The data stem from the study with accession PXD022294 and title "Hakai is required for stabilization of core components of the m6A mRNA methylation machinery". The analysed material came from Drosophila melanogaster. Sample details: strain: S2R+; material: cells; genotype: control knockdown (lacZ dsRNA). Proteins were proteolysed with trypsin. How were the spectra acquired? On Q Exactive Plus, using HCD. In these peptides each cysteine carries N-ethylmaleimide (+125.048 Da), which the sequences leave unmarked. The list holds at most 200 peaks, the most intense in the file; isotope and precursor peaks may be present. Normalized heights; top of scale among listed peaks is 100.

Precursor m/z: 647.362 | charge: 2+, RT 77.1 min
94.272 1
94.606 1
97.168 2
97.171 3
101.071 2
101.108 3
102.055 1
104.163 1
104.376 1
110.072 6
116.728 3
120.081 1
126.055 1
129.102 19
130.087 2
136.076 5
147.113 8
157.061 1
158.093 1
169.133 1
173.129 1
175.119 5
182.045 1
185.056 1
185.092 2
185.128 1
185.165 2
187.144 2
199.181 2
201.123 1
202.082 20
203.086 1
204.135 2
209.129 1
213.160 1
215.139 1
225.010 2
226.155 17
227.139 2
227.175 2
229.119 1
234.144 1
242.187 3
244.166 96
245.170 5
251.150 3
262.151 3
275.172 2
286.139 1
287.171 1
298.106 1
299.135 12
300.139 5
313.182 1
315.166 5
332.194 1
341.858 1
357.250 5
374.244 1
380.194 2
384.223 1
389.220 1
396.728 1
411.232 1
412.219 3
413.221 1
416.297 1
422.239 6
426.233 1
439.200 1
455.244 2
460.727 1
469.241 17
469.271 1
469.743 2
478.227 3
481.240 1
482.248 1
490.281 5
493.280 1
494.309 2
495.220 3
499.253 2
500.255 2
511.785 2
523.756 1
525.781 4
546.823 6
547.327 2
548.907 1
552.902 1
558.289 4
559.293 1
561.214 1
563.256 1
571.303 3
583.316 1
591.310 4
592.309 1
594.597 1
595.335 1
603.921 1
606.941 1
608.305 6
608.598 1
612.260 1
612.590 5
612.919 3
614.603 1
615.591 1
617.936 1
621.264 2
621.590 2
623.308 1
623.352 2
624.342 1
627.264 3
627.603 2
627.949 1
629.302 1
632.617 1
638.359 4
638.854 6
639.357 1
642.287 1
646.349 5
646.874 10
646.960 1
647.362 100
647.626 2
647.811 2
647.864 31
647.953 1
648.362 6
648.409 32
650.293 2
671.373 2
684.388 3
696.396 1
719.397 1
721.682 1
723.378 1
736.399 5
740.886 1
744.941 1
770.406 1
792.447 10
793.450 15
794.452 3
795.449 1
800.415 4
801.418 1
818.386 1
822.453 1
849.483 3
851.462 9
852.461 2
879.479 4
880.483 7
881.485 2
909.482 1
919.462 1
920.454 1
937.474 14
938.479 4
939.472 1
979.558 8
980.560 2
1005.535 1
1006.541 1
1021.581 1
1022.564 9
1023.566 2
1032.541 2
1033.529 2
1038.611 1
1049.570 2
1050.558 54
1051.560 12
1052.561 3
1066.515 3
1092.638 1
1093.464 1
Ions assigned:
  101.108 Imm-K
  102.055 Imm-E
  110.072 Imm-H
  129.102 y1-H2O
  130.087 y1-NH3
  147.113 y1
  185.056 b2-NH3
  201.123 internal DI-CO
  202.082 b2
  203.086 b2 13C
  226.155 y2-H2O
  227.139 y2-NH3
  229.119 internal DI
  242.187 internal LK
  244.166 y2
  245.170 y2 13C
  251.150 internal HI
  287.171 a3
  315.166 b3
  357.250 y3
  380.194 internal IEH
  426.233 y7++
  460.727 b8-NH3++
  469.241 b8++
  469.743 b8++ 13C
  490.281 y8++
  493.280 internal IEHI
  494.309 y4
  495.220 internal DIEH
  525.781 b9++
  546.823 y9++
  547.327 y9++ 13C
  558.289 b5
  559.293 b5 13C
  595.335 y10-NH3++
  623.352 y5
  638.359 precursor-H2O++
  638.854 precursor-NH3++
  639.357 precursor-NH3++ 13C
  647.362 precursor++
  647.864 precursor++ 13C
  648.362 precursor++ 13C2
  671.373 b6
  800.415 b7
  801.418 b7 13C
  851.462 y7
  852.461 y7 13C
  909.482 a8
  919.462 b8-H2O
  920.454 b8-NH3
  937.474 b8
  938.479 b8 13C
  979.558 y8
  980.560 y8 13C
  1022.564 a9
  1023.566 a9 13C
  1032.541 b9-H2O
  1033.529 b9-NH3
  1050.558 b9
  1051.560 b9 13C
  1052.561 b9 13C2
  1092.638 y9
Putative peptide: SNLKDIEHIPK
Confidence: confident
Close rivals: none
Molecular formula: C57H96N16O18 | Explained intensity: 66% | From protein: N-terminal kinase-like protein (yata, Q9VAH7) | Precursor neutral mass: 1292.709 Da | Order not fixed by the main ion series: S1-N2